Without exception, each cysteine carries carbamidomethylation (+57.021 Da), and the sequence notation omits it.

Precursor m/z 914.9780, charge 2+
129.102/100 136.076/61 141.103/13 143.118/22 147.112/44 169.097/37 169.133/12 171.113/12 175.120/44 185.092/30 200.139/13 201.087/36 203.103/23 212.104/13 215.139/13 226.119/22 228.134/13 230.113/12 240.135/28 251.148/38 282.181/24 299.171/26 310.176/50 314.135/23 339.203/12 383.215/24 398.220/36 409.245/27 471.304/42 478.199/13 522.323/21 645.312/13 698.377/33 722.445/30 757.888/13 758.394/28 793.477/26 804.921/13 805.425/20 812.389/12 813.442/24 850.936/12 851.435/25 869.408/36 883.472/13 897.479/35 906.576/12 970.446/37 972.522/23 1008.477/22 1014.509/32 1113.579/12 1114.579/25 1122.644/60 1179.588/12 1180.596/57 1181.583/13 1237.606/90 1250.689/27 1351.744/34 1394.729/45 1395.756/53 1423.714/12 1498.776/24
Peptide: TTQM[+15.9949]TQSEIASLLVYK - good
Mods: oxidation on M4 | Precursor mass error: +6.9 ppm | Neutral mass: 1827.941 Da
What each peak is:
129.10,y1-H2O
136.08,Imm-Y
147.11,y1
185.09,b2-H2O
203.10,b2
310.18,y2
314.14,b3-NH3
409.25,y3
478.20,b4
522.32,y4
722.45,y6
793.48,y7
804.92,y14-H2O^2+
805.43,y14-NH3^2+
906.58,y8
1122.64,y10
1250.69,y11
1351.74,y12
1498.78,y13

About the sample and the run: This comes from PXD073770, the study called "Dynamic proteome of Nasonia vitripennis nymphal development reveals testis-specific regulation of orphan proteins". Source species: Nasonia vitripennis. The protein sample was treated with trypsin for digestion. The mass spectrometer was Q Exactive HF.